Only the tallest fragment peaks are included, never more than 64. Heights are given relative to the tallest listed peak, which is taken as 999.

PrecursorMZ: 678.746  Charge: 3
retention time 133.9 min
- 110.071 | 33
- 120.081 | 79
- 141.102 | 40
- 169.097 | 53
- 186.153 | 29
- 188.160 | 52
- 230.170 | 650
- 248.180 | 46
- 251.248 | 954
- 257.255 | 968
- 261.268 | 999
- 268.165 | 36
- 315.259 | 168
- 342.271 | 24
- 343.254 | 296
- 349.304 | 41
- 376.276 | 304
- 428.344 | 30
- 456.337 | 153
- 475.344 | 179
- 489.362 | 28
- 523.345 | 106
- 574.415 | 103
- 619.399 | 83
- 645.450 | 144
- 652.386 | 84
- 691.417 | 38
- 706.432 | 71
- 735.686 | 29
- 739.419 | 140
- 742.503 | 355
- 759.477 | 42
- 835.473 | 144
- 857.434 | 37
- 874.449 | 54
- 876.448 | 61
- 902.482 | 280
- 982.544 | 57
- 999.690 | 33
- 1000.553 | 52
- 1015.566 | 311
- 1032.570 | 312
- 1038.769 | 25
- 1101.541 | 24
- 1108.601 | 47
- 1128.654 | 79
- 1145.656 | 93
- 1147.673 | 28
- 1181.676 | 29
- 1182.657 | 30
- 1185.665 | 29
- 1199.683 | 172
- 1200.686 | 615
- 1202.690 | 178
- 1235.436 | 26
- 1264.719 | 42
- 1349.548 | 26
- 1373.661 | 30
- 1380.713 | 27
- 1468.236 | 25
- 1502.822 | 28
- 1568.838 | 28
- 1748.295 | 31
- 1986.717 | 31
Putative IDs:
  [TMT6plex]-GK[TMT6plex]DASDLFPAVVK[TMT6plex], probability 99%
Share of listed intensity explained: 25%
Cleavages seen: 8 of 12
Precursor neutral mass: 2033.216 Da
Order not shown by the fragments: G1-D3, A4-D6
Annotation: {"tag ion": 230.170, "y5": 742.503, "b6": 1032.570, "y1": 376.276, "y2": 475.344, "y4": 645.450, "y3": 574.415, "b7": 1145.656, "imm. F": 120.081, "b3": 759.477, "int(PAV)": 268.165}
Further peaks fit a co-eluting peptide: [TMT6plex]-IIYSEFK[TMT6plex] (2+, m/z 679.41): b2 456.337, y2 523.345, b3 619.399, y3 652.386, b4 706.432, y4 739.419, b5 835.473, y5 902.482, b6 982.544, y6 1015.566

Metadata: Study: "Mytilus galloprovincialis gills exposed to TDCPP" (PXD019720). The sample was taken from Mytilus galloprovincialis. Mediterranean mussels were exposed for 7 and 28 days to seawater (control), an acetone solvent control, or 10 µg/L of the flame retardant TDCPP, and their gill proteomes were compared. Gill protein pools from the six treatments were labelled with TMT 6-plex, with one pool per treatment in each of three multiplexed experiments. Each experiment was split into eight high-pH reversed-phase fractions. Experimental condition: run type: fraction series; material: gills; mixed conditions: control, solvent control (acetone) and TDCPP 10 µg/L at 7 and 28 days; extract: high pH reversed-phase peptide fraction; fraction: fraction 6. Proteins were subjected to digestion with trypsin. Recorded on LTQ Orbitrap Elite.